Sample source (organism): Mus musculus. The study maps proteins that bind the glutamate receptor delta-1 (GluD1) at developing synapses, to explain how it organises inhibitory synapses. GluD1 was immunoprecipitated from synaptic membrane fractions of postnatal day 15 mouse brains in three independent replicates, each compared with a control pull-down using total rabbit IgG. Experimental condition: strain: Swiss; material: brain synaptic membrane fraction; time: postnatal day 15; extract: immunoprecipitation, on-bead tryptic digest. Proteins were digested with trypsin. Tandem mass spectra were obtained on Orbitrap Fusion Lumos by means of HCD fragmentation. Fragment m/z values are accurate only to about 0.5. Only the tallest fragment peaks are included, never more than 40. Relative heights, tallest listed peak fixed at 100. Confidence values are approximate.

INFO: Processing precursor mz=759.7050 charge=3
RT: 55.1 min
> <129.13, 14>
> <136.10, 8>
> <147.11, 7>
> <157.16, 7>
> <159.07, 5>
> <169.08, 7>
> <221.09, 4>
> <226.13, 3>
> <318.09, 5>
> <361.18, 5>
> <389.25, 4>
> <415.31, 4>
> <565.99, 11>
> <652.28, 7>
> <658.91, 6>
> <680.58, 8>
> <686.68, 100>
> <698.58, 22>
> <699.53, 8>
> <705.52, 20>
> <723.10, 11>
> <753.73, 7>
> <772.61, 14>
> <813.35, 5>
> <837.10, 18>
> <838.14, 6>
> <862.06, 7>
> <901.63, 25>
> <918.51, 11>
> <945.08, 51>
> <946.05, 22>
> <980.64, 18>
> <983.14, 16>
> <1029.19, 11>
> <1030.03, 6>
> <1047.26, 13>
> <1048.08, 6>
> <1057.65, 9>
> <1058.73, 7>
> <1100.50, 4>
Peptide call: YGPASEEVQADSGIRDLENVK, probability 0.99
Molecular formula: C96H153N27O37; Calculated mass: 2276.0921 Da; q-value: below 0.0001; Taxon: Mus musculus; Order not shown by the fragments: A10-D11, S12-V20
Peak assignments:
ion	m/z
y1-H2O	129.13
y1	147.11
b2	221.09
b3	318.09
a4	361.18
b4	389.25
y10++	565.99
y12++	658.91
y19-H2O+++	680.58
y19+++	686.68
y20+++	705.52
y13++	723.10
precursor-H2O+++	753.73
y14++	772.61
y15++	837.10
y16++	901.63
y17++	945.08
y18++	980.64
y19++	1029.19